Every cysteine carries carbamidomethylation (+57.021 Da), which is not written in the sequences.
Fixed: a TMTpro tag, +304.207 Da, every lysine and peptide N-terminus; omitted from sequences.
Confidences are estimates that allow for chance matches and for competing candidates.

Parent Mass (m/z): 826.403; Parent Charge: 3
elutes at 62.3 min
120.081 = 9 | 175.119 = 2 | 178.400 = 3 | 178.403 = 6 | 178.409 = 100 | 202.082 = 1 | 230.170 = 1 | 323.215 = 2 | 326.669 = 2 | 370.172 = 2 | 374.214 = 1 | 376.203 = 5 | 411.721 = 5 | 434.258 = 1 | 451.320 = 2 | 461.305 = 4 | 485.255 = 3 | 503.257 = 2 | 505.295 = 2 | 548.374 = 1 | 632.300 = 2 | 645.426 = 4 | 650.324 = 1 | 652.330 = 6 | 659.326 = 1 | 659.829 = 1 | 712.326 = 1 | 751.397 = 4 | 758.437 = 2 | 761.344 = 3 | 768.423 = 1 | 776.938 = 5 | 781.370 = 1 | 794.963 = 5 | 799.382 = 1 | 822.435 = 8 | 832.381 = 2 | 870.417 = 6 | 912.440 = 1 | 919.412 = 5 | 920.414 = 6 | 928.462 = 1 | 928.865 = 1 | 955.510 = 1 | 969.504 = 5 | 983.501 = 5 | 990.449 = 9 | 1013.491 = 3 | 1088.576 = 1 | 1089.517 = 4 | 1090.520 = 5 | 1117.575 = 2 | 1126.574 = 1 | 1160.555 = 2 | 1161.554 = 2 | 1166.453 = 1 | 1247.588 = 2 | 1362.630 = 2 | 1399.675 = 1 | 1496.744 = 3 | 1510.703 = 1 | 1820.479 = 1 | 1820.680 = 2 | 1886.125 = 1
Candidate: EAM[Oxidation]VAFFNSAVASAEEEQAR, probability 0.99
Elemental formula: C100[13C]7H166N26[15N]2O37S; Protein: Golgin subfamily A member 2 (GOLGA2, Q08379); Protein positions: 734-753; Protein's organism: Homo sapiens; Precursor neutral mass: 2476.187 Da; Order taken from the database: F7-N8, Q18-A19
Assigned peaks:
175.119,y1
374.214,y3
503.257,y4
632.300,y5
761.344,y6
832.381,y7
919.412,y8
990.449,y9
1089.517,y10
1160.555,y11
1247.588,y12
434.258,b1
505.295,b2
652.330,b3
751.397,b4
822.435,b5
969.504,b6
758.437,b5-CH4SO
120.081,immonium F
920.414,y8+i
1090.520,y10+i
1161.554,y11+i

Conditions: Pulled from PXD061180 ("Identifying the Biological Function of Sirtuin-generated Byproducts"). Material from Homo sapiens was analysed. Conditions of this sample: strain: HCT116; material: cell lysate; extract: soluble fraction after 48-58 °C heat gradient; multiplexed treatments: water control, O-acetyl-ADP-ribose, ADP-ribose, nicotinamide, NAD, AMP (1 mM each). Proteins were proteolysed with trypsin. Instrument: Orbitrap Fusion Lumos; fragmentation: HCD.